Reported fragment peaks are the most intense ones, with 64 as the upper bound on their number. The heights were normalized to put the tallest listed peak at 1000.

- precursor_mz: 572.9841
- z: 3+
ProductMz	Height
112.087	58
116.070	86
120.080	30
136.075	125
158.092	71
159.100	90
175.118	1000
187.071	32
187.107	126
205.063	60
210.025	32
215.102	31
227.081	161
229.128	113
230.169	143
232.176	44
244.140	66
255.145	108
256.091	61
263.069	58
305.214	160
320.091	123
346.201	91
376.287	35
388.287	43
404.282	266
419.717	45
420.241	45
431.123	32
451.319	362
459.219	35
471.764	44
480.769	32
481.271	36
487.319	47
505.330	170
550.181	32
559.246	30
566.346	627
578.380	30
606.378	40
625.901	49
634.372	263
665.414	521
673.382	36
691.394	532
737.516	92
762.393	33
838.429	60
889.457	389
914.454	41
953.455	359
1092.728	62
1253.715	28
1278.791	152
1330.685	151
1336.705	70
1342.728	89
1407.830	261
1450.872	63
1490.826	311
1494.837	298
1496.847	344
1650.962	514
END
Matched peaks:
  305.214 intact tag
  320.091 int. GM(ox)D
  376.287 a1
  404.282 b1
  451.319 y1
  487.319 b2-H2O
  505.330 b2
  566.346 y2
  606.378 a3
  634.372 b3
  665.414 y3
  673.382 b4-H2O
  691.394 b4
  838.429 b5
  889.457 b6-CH4SO
  953.455 b6
Suggested sequence: (tmtpro)-VTEGM(ox)DVVDK(tmtpro), very strong
Modified residues: a TMTpro tag on the N-terminus, oxidation on M5 and a TMTpro tag on K10
Precursor mass error: +2.6 ppm
Backbone bonds with an ion: 9 of 9
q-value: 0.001
Measured neutral mass: 1715.930 Da

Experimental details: The proteins underwent trypsin digestion. Acquired on Orbitrap Exploris 480. These are deconvoluted peaks, so an ion of higher charge, the precursor included, can appear at its 1+ m/z.